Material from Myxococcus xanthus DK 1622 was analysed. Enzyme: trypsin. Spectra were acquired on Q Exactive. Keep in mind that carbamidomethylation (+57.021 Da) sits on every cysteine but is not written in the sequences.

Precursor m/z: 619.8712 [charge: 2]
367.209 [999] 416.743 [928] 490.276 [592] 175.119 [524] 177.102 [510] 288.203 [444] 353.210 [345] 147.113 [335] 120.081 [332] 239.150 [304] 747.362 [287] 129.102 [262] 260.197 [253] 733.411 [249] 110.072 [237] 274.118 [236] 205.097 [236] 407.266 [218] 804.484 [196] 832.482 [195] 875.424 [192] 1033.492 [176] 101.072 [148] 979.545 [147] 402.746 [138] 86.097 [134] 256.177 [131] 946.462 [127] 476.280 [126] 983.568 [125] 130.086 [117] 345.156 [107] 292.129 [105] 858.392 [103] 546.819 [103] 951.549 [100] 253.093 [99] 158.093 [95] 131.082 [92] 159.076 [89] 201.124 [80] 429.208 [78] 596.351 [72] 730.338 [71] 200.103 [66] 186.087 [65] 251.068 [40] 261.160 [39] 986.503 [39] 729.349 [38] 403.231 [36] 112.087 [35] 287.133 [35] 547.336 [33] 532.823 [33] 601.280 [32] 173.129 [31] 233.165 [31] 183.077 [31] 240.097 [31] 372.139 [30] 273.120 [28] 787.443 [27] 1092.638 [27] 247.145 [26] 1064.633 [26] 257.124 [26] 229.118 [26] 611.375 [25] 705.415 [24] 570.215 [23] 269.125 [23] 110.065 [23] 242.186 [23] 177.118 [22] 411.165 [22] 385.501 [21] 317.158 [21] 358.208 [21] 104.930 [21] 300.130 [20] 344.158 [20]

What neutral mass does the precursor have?
First m/z − 1.00728, then × 2: 1237.728 Da.

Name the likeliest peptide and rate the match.
VRPVSGHVFLK
ID confidence: near certain, 99%

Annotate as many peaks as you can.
[(367.21, "b7^2"), (416.74, "b8^2"), (490.28, "b9^2"), (147.11, "y1"), (120.08, "F immonium"), (239.15, "b2-NH3"), (129.10, "y1-H2O"), (260.20, "y2"), (733.41, "b7"), (110.07, "H immonium"), (407.27, "y3"), (804.48, "a8"), (832.48, "b8"), (979.55, "b9"), (86.10, "L/I immonium"), (256.18, "b2"), (983.57, "y9"), (130.09, "y1-NH3"), (546.82, "b10^2"), (951.55, "a9"), (596.35, "b6"), (261.16, "b5-H2O^2"), (112.09, "R-NH3 immonium"), (787.44, "y7"), (1092.64, "b10"), (247.15, "int. VF"), (1064.63, "a10"), (705.42, "a7"), (242.19, "y2-H2O"), (358.21, "b7-H2O^2")]
Another precursor seems to contribute: GFSAQQESDLR [z=2] - y1 175.12, b2 205.10, y2 288.20, b3 292.13, y3 403.23, y6 747.36, y7 875.42, y8 946.46, y9 1033.49